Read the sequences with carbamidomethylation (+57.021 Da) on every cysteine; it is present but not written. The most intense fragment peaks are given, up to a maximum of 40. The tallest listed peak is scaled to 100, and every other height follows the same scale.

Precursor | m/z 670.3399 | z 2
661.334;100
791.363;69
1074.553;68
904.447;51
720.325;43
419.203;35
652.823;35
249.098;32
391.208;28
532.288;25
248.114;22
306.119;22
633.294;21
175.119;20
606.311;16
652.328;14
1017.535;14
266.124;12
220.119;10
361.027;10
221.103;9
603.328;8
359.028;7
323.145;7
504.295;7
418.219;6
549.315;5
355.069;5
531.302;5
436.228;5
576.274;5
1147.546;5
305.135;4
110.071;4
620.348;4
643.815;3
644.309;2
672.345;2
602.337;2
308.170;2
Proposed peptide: QHGLLASGGGTADR (firm)
Modified residues: none | Elemental formula: C54H90N20O20 | Calculated monoisotopic mass: 1338.6640 Da | Matched intensity: 82% | Bonds covered: 9 of 13 | Neutral mass: 1338.665 Da
Assignments: 110.071 = immonium H; 175.119 = y1; 248.114 = b2-H2O; 249.098 = b2-NH3; 266.124 = b2; 305.135 = b3-H2O; 306.119 = b3-NH3; 308.170 = internal HGL; 323.145 = b3; 418.219 = b4-H2O; 419.203 = b4-NH3; 436.228 = b4; 531.302 = b5-H2O; 532.288 = b5-NH3; 549.315 = b5; 576.274 = y6; 602.337 = b6-H2O; 603.328 = b6-NH3; 606.311 = y13^2+; 620.348 = b6; 633.294 = y7; 661.334 = prec-H2O^2+; 720.325 = y8; 791.363 = y9; 904.447 = y10; 1017.535 = y11; 1074.553 = y12; 1147.546 = b13-H2O

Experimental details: This sample is of Homo sapiens origin. Precursor fragmentation: HCD.